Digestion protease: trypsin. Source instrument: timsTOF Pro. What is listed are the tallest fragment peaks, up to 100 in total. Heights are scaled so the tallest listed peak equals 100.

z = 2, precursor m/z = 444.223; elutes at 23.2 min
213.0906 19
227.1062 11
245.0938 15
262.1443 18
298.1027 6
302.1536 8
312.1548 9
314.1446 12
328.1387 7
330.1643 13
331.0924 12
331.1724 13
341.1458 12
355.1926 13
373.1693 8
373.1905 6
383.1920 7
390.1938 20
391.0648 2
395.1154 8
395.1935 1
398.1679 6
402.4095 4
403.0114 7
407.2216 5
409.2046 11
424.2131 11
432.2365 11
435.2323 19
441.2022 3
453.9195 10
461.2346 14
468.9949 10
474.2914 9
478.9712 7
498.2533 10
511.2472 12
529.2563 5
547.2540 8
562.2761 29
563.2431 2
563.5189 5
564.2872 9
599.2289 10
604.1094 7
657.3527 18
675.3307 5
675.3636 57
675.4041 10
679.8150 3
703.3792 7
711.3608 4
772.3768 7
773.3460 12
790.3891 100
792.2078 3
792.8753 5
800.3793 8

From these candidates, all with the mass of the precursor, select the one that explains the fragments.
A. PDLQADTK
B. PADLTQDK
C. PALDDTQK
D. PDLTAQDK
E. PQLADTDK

Option D. b and y ion matches: 4 for A, 4 for B, 1 for C, 8 for D and 2 for E.

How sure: 99%
Identified fragments:
790.3891,y7
675.3636,y6
562.2761,y5
390.1938,y3
213.0906,b2
262.1443,y2
657.3527,y6-H2O
461.2346,y4
330.1643,internal DLT
409.2046,b4-H2O
498.2533,b5
312.1548,internal DLT-H2O
373.1693,y3-NH3
772.3768,y7-H2O